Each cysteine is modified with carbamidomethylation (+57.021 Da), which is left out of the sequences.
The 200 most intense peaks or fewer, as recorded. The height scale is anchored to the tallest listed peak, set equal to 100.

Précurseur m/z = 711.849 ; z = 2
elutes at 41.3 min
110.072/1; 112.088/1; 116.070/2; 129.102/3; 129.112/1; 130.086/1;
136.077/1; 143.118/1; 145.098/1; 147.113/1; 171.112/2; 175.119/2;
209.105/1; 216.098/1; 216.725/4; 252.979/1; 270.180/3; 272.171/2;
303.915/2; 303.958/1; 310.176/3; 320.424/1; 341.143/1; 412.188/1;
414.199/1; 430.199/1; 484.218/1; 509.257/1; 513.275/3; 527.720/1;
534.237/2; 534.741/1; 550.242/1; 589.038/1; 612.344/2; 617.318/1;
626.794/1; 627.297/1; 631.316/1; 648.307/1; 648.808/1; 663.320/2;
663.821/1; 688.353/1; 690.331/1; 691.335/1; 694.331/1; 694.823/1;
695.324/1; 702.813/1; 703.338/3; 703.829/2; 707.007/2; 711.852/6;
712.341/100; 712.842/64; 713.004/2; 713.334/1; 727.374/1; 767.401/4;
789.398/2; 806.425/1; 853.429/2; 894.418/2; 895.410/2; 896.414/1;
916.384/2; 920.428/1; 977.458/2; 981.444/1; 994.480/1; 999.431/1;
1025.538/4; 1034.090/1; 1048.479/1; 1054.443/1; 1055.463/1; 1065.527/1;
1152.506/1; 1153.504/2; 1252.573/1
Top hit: AVVVCPKDEDYK
How sure: 99%
Alternatives: none found
Modified residues: only the fixed ones
Molecular formula: C62H99N15O21S
Calculated mass: 1421.6861 Da
Intensity explained: 9%
Taxon: Mus musculus
Measured neutral mass: 1421.683 Da
Order not fixed by the main ion series: A1-V2, P6-D10
Peak labels: y2 at 310.176, parent-NH3++ at 703.338, b3 at 270.180, y1-H2O at 129.102, y7 at 894.418, b2 at 171.112, y9 at 1153.504, a2 at 143.118, immonium Y at 136.077, y8 at 1054.443, y10++ isotope at 627.297, y10++ at 626.794, y1-NH3 at 130.086, y8++ at 527.720, y10 at 1252.573, y1 at 147.113

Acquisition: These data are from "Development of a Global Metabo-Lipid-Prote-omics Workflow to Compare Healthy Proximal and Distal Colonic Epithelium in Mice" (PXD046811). Biological source: Mus musculus. Conditions of this sample: genotype: wild type; health: healthy. Proteolytic enzyme: trypsin. The mass spectrometer used was Q Exactive HF-X, with HCD as the fragmentation method.